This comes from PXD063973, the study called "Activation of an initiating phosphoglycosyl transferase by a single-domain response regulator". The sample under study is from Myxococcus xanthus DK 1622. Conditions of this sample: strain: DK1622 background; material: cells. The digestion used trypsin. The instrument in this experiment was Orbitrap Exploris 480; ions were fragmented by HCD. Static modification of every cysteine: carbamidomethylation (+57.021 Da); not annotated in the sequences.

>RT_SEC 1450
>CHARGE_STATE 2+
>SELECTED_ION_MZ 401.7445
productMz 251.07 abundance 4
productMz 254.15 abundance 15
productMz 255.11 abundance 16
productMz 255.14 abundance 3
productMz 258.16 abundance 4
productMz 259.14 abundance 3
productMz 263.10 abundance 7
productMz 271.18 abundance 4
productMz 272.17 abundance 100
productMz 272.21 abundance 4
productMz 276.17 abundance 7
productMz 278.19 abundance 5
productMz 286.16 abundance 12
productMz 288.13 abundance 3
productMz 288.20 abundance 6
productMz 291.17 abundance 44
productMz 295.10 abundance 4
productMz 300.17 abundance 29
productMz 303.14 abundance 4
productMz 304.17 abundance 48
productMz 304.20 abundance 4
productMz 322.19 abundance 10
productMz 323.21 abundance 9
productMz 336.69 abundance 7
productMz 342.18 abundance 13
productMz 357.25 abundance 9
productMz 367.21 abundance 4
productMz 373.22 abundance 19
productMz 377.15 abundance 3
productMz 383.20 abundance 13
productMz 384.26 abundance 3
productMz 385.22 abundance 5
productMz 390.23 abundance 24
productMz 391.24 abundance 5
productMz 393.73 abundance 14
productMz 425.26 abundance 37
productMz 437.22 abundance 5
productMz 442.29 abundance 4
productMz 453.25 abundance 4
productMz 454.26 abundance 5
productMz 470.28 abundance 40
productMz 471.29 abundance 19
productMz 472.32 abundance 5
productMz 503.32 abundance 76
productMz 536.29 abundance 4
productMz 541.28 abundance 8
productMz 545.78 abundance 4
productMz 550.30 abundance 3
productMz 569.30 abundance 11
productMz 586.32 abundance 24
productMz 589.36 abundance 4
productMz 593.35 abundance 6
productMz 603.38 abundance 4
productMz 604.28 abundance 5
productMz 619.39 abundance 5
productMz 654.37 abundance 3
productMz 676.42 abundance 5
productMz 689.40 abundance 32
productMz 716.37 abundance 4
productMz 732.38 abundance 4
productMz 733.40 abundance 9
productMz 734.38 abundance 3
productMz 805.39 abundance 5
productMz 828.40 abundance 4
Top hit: LWIVSGK
P(correct): 90%
Alternative assignments: none found
Modified residues: none | Theoretical neutral mass: 801.4749 Da | Precursor mass error: -0.5 ppm | Intensity explained: 39% | Backbone bonds with an ion: 4 of 6 | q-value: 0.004 | Species: Myxococcus xanthus | Order not shown by the fragments: S5-K7
Peak identities: a2 272.17, y3 291.17, b2 300.17, y6-NH3++ 336.69, y4 390.23, y5 503.32, y6 689.40